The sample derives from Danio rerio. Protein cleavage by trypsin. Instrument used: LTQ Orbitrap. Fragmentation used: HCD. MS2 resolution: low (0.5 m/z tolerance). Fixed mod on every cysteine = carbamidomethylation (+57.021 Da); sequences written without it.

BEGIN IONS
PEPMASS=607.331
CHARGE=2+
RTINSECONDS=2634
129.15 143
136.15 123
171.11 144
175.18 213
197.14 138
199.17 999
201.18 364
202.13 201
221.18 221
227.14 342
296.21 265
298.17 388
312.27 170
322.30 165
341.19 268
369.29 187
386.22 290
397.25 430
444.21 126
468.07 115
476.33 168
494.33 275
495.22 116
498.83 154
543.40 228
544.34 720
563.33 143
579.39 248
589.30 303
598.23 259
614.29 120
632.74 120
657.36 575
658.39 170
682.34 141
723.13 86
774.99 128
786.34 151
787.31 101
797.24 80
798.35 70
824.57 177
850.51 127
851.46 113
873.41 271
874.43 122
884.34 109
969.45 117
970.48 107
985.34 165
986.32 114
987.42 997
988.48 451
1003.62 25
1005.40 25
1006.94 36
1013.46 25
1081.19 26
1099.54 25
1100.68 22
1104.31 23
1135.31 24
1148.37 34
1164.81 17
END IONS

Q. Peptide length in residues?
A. Its length is 11 residues.

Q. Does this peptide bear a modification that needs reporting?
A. Modifications to report: none.

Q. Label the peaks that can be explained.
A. 175.18 (y1 +R), 386.22 (y3 +PN), 544.34 (y5 +GT), 657.36 (y6 +L), 786.34 (y7 +E), 873.41 (y8 +S), 987.42 (y9 +N), 494.33 (y9++), 227.14 (b2 +LI), 341.19 (b3 +N), 969.45 (y9-H2O), 199.17 (a2), 598.23 (prec-H2O++), 658.39 (y6 13C), 874.43 (y8 13C), 988.48 (y9 13C)

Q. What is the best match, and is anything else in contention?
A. LINSELGTPNR
Probability: 0.99

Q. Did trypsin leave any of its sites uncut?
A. None.

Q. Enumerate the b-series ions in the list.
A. b2 and b3.